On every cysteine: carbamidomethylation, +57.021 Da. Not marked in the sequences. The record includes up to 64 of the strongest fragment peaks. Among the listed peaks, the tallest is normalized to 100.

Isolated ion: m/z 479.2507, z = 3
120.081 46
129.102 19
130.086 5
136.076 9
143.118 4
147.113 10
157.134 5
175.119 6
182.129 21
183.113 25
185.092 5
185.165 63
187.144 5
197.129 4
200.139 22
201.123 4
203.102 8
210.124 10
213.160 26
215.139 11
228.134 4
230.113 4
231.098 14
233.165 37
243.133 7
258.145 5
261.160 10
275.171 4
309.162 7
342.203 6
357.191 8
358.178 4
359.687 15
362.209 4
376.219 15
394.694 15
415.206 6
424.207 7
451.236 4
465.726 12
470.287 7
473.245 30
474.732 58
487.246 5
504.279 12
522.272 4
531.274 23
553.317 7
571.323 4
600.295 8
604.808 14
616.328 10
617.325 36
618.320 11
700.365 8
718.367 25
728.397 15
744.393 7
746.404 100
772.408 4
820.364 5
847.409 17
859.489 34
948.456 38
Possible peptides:
* QVFITETPRCGK, very strong
Modifications: only the fixed ones | Elemental formula: C62H102N18O19S | Mass error: +0.9 ppm | Share of listed intensity explained: 55% | Neutral mass: 1434.730 Da | Order taken from the database: Q1-V2, P8-G11
What each peak is: 120.081 F immonium, 129.102 y1-H2O, 130.086 y1-NH3, 147.113 y1, 187.144 internal-IT-CO, 197.129 internal-IT-H2O, 200.139 a2, 203.102 internal-TE-CO, 210.124 b2-H2O, 215.139 internal-IT, 228.134 b2, 231.098 internal-TE, 233.165 internal-FI-CO, 261.160 internal-FI, 309.162 y5++, 357.191 b3-H2O, 358.178 b3-NH3, 359.687 y6++, 362.209 internal-FIT, 415.206 y7-H2O++, 424.207 y7++, 465.726 y8-H2O++, 473.245 precursor-H2O+++, 474.732 y8++, 522.272 y9-H2O++, 531.274 y9++, 571.323 b5-H2O, 600.295 y5-NH3, 604.808 y10++, 617.325 y5, 700.365 b6-H2O, 718.367 precursor++, 847.409 y7, 948.456 y8

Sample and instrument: Recorded for this sample: run type: standard. Fragmentation mode: HCD. The sample consists of synthetic peptides.